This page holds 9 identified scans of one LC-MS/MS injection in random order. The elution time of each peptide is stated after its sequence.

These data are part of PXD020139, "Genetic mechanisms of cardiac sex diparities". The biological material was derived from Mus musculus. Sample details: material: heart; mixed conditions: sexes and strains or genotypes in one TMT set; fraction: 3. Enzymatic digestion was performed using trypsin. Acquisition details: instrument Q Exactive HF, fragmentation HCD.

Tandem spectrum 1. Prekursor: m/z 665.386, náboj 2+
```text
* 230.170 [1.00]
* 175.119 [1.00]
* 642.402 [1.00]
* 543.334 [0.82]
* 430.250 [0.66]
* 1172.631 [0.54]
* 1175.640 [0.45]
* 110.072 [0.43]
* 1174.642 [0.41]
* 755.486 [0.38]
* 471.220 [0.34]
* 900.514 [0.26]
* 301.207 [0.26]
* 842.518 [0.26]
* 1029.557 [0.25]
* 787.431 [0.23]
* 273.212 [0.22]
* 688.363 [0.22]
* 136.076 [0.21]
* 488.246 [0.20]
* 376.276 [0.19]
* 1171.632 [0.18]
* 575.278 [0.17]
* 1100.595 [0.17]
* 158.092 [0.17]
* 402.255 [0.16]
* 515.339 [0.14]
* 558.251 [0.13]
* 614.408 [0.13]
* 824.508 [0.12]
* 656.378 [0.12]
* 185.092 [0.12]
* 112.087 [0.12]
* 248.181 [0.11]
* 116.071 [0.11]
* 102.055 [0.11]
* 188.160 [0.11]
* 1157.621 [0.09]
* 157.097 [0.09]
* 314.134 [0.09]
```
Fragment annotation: 175.119 [y(1) +R] | 488.246 [y(4) +PSE] | 575.278 [y(5) +S] | 688.363 [y(6) +I] | 787.431 [y(7) +V] | 900.514 [y(8) +L] | 1029.557 [y(9) +E] | 301.207 [b(1) +[TMT6plex]-A] | 430.250 [b(2) +E] | 543.334 [b(3) +L] | 642.402 [b(4) +V] | 755.486 [b(5) +I] | 842.518 [b(6) +S] | 158.092 [y(1)-17] | 471.220 [y(4)-17] | 558.251 [y(5)-17] | 824.508 [b(6)-18] | 273.212 [a(1)] | 402.255 [a(2)] | 515.339 [a(3)] | 614.408 [a(4)] | 656.378 [parent-18^2+] | 157.097 [internal-SP-28] | 185.092 [internal-SP] | 314.134 [internal-PSE] | 102.055 [E immonium] | 112.087 [R-17 immonium] | 230.170 [whole tag]
Top candidate: [TMT6plex]-AELVISPSER [0.99]
RT (min): 80.9

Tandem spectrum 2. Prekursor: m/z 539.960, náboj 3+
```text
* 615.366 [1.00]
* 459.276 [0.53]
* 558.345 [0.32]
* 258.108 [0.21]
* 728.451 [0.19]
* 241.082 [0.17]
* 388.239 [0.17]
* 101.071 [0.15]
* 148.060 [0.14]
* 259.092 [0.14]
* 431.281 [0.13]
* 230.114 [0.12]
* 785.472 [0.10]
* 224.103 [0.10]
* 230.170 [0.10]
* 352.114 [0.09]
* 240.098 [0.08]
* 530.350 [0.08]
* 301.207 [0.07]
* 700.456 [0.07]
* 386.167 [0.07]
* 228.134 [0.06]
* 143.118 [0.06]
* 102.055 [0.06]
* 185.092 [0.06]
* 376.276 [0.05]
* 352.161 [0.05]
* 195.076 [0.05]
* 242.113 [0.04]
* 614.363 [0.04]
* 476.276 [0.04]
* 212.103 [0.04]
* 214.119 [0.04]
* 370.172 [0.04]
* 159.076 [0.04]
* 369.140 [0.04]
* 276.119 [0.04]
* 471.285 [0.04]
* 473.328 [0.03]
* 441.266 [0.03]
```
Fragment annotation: 148.060 [y(1) +E] | 276.119 [y(2) +Q] | 301.207 [b(1) +[TMT6plex]-A] | 388.239 [b(2) +S] | 459.276 [b(3) +A] | 558.345 [b(4) +V] | 615.366 [b(5) +G] | 728.451 [b(6) +I] | 785.472 [b(7) +G] | 258.108 [y(2)-18] | 259.092 [y(2)-17] | 386.167 [y(3)-18] | 441.266 [b(3)-18] | 431.281 [a(3)] | 530.350 [a(4)] | 700.456 [a(6)] | 159.076 [internal-SA] | 212.103 [internal-TQ-18] | 228.134 [internal-QV] | 230.114 [internal-TQ] | 101.071 [Q immonium] | 102.055 [E immonium] | 230.170 [whole tag]
Top candidate: [TMT6plex]-ASAVGIGTTQVQQE [0.99]
RT (min): 86.6

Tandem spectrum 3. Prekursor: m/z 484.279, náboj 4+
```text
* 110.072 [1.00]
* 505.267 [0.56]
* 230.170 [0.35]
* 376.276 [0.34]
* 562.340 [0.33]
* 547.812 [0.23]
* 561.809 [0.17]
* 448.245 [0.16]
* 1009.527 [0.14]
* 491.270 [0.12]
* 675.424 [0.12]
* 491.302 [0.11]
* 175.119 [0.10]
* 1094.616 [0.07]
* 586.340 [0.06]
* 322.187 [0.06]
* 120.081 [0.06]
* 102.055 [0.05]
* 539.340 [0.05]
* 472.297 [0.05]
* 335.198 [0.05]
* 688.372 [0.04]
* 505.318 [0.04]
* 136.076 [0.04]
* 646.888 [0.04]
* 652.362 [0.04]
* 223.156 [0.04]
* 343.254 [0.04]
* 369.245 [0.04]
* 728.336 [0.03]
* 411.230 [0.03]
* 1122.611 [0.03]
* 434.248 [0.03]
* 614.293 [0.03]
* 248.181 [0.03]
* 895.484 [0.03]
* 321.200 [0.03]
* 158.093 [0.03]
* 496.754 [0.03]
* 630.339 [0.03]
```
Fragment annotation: 376.276 [y(1) +K[TMT6plex]] | 491.302 [y(2) +D] | 562.340 [y(3) +A] | 675.424 [y(4) +I] | 335.198 [b(4)^2+] | 895.484 [b(6) +PE] | 448.245 [b(6)^2+] | 1009.527 [b(7) +N] | 505.267 [b(7)^2+] | 1122.611 [b(8) +L] | 561.809 [b(8)^2+] | 630.339 [b(9)^2+ +H] | 652.362 [b(4)-17] | 496.754 [b(7)-17^2+] | 1094.616 [a(8)] | 322.187 [internal-HIA] | 102.055 [E immonium] | 110.072 [H immonium] | 230.170 [whole tag]
Top candidate: [TMT6plex]-RPGEPENLHIADK[TMT6plex] [0.99]
RT (min): 56.3

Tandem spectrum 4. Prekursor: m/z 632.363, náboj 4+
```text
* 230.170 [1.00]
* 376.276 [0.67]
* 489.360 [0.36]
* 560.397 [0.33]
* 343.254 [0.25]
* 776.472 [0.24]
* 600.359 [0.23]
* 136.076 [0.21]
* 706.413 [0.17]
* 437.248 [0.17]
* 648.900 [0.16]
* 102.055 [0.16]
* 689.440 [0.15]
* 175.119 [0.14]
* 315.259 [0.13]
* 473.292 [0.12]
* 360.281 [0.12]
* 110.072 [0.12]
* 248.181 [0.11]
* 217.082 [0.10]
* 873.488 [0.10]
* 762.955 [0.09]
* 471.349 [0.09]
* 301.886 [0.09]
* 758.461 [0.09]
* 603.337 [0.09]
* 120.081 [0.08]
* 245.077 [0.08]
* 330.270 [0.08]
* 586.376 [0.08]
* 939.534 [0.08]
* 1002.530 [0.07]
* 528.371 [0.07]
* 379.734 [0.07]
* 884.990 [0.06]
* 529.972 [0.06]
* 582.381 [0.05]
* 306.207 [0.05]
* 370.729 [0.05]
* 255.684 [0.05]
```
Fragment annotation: 376.276 [y(1) +K[TMT6plex]] | 489.360 [y(2) +L] | 560.397 [y(3) +A] | 689.440 [y(4) +E] | 776.472 [y(5) +S] | 939.534 [y(6) +Y] | 648.900 [y(7)^2+ +K[TMT6plex]] | 706.413 [y(8)^2+ +D] | 762.955 [y(9)^2+ +L] | 884.990 [y(11)^2+ +DE] | 471.349 [b(2) +LK[TMT6plex]] | 528.371 [b(3) +G] | 758.461 [b(5) +TE] | 379.734 [b(5)^2+] | 873.488 [b(6) +D] | 437.248 [b(6)^2+] | 1002.530 [b(7) +E] | 529.972 [b(10)^3+ +LDK[TMT6plex]] | 255.684 [b(3)-18^2+] | 306.207 [b(4)-18^2+] | 370.729 [b(5)-18^2+] | 217.082 [internal-SE] | 245.077 [internal-ED] | 473.292 [internal-DK[TMT6plex]] | 586.376 [internal-LDK[TMT6plex]] | 102.055 [E immonium] | 136.076 [Y immonium] | 230.170 [whole tag]
Top candidate: LK[TMT6plex]GTEDELDK[TMT6plex]YSEALK[TMT6plex] [0.99]
RT (min): 99.8

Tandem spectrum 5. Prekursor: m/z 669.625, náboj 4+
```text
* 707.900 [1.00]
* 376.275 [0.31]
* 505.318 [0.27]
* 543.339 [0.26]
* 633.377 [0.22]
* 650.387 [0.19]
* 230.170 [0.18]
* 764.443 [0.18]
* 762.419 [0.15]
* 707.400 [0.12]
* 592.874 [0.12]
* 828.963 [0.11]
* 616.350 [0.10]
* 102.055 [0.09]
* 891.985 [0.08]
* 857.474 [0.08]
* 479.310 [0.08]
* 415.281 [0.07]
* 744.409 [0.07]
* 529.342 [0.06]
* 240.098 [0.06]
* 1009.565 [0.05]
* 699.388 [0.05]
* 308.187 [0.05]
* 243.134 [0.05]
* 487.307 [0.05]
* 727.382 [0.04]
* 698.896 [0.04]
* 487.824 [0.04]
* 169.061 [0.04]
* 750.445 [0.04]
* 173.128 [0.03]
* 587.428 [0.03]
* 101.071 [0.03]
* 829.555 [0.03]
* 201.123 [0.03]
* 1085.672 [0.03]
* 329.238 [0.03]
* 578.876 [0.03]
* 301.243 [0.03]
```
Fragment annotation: 376.275 [y(1) +K[TMT6plex]] | 505.318 [y(2) +E] | 633.377 [y(3) +Q] | 762.419 [y(4) +E] | 587.428 [b(1) +[TMT6plex]-K[TMT6plex]] | 829.555 [b(3) +LE] | 415.281 [b(3)^2+] | 479.310 [b(4)^2+ +Q] | 1085.672 [b(5) +Q] | 543.339 [b(5)^2+] | 592.874 [b(6)^2+ +V] | 650.387 [b(7)^2+ +D] | 707.900 [b(8)^2+ +D] | 764.443 [b(9)^2+ +L] | 828.963 [b(10)^2+ +E] | 857.474 [b(11)^2+ +G] | 487.307 [y(2)-18] | 616.350 [y(3)-17] | 308.187 [y(3)-18^2+] | 744.409 [y(4)-18] | 698.896 [b(8)-18^2+] | 699.388 [b(8)-17^2+] | 891.985 [b(12)-18^2+] | 173.128 [internal-SL-28] | 201.123 [internal-SL] | 243.134 [internal-LE] | 101.071 [Q immonium] | 102.055 [E immonium] | 230.170 [whole tag]
Top candidate: [TMT6plex]-K[TMT6plex]LEQQVDDLEGSLEQEK[TMT6plex] [0.99]
RT (min): 109.7

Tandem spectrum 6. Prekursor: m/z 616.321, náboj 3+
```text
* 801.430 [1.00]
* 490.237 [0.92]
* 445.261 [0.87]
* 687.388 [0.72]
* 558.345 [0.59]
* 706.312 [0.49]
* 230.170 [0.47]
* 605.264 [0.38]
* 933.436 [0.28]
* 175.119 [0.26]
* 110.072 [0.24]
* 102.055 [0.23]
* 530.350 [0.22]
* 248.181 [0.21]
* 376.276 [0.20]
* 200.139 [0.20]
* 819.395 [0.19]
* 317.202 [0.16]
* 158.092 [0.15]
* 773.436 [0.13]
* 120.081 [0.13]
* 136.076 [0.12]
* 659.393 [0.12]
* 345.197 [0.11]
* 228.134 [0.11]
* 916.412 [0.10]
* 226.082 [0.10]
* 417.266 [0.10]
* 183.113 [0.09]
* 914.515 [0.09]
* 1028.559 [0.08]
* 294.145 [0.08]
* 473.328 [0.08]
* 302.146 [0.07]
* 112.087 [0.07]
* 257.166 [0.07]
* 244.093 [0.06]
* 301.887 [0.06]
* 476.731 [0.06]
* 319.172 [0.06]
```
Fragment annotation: 175.119 [y(1) +R] | 319.172 [y(3) +SG] | 490.237 [y(5) +GN] | 605.264 [y(6) +N[Deamidated]] | 706.312 [y(7) +T] | 819.395 [y(8) +L] | 933.436 [y(9) +N] | 317.202 [b(1) +[TMT6plex]-S] | 445.261 [b(2) +Q] | 558.345 [b(3) +I] | 687.388 [b(4) +E] | 801.430 [b(5) +N] | 914.515 [b(6) +I] | 1028.559 [b(7) +N] | 158.092 [y(1)-17] | 302.146 [y(3)-17] | 916.412 [y(9)-17] | 417.266 [a(2)] | 530.350 [a(3)] | 659.393 [a(4)] | 773.436 [a(5)] | 200.139 [internal-NI-28] | 226.082 [internal-EN-18] | 228.134 [internal-NI] | 244.093 [internal-EN] | 102.055 [E immonium] | 112.087 [R-17 immonium] | 230.170 [whole tag]
Top candidate: [TMT6plex]-SQIENINLTN[Deamidated]GNSGR [0.99]
RT (min): 80.0

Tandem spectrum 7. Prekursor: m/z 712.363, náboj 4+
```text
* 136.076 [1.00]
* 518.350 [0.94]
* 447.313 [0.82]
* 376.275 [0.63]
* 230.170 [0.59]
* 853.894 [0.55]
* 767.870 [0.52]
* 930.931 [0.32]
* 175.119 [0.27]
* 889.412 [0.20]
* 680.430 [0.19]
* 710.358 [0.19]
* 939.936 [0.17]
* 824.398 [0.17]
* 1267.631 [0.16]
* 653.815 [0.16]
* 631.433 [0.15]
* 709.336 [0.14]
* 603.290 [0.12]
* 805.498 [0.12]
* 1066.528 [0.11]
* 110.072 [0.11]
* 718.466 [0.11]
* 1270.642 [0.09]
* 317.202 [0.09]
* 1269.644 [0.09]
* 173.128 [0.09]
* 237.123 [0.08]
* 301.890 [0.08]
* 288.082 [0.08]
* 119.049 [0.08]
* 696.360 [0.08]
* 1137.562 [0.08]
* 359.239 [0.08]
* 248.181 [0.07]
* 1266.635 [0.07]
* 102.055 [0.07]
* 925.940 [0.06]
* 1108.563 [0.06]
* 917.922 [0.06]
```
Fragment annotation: 376.275 [y(1) +K[TMT6plex]] | 447.313 [y(2) +A] | 518.350 [y(3) +A] | 631.433 [y(4) +L] | 718.466 [y(5) +S] | 805.498 [y(6) +S] | 317.202 [b(1) +[TMT6plex]-S] | 709.336 [b(4) +YND] | 603.290 [b(8)^2+] | 653.815 [b(9)^2+ +T] | 710.358 [b(10)^2+ +L] | 767.870 [b(11)^2+ +N[Deamidated]] | 853.894 [b(13)^2+ +GD] | 889.412 [b(14)^2+ +A] | 939.936 [b(15)^2+ +T] | 930.931 [b(15)-18^2+] | 288.082 [internal-N[Deamidated]GD] | 102.055 [E immonium] | 136.076 [Y immonium] | 230.170 [whole tag]
Top candidate: [TMT6plex]-SYNDRNPETLN[Deamidated]GDATYSSLAAK[TMT6plex] [0.99]
RT (min): 90.7

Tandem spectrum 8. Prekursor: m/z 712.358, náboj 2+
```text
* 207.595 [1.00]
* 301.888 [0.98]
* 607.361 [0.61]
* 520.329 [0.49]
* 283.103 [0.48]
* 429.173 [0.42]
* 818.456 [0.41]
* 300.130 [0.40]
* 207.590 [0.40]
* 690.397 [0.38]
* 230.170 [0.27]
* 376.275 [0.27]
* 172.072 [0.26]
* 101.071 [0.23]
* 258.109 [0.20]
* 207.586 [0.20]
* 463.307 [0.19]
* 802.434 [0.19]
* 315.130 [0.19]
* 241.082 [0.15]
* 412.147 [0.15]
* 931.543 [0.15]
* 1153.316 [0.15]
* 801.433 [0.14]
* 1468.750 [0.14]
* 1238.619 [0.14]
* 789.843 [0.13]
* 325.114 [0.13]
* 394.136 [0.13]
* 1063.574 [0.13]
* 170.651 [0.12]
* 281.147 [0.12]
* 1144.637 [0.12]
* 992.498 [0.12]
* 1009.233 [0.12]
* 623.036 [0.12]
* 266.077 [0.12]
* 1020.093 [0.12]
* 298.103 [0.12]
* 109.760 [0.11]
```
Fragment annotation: 376.275 [y(1) +K[TMT6plex]] | 463.307 [y(2) +S] | 520.329 [y(3) +G] | 607.361 [y(4) +S] | 172.072 [b(2) +NG] | 300.130 [b(3) +Q] | 429.173 [b(4) +E] | 690.397 [y(5)-64] | 818.456 [y(6)-64] | 931.543 [y(7)-64] | 283.103 [b(3)-17] | 412.147 [b(4)-17] | 315.130 [internal-GQE] | 101.071 [Q immonium] | 230.170 [whole tag]
Top candidate: NGQEIQM[Oxidation]SGSK[TMT6plex] [0.99]
RT (min): 30.6

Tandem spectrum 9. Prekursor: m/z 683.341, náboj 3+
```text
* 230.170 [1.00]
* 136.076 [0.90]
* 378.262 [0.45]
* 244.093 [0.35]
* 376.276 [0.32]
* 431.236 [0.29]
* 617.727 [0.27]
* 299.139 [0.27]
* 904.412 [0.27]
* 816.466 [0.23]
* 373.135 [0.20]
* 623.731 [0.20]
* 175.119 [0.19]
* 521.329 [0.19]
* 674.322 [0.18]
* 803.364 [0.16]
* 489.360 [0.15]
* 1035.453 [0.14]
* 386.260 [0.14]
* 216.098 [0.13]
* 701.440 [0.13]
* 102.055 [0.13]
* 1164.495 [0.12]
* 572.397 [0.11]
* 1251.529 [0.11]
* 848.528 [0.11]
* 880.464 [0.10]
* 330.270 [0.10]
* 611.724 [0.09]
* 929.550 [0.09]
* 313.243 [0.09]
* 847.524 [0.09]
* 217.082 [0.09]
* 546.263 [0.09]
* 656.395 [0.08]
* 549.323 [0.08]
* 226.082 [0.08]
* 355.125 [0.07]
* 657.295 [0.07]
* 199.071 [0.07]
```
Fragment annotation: 175.119 [y(1) +R] | 431.236 [y(3) +QQ] | 546.263 [y(4) +D] | 674.322 [y(5) +Q] | 803.364 [y(6) +E] | 904.412 [y(7) +T] | 1035.453 [y(8) +M] | 1164.495 [y(9) +E] | 1251.529 [y(10) +S] | 657.295 [y(5)-17] | 299.139 [a(2)] | 656.395 [a(3)] | 355.125 [internal-EQD-18] | 373.135 [internal-EQD] | 102.055 [E immonium] | 136.076 [Y immonium] | 230.170 [whole tag]
Top candidate: YYK[TMT6plex]LSEMTEQDQQR [0.98]
RT (min): 63.3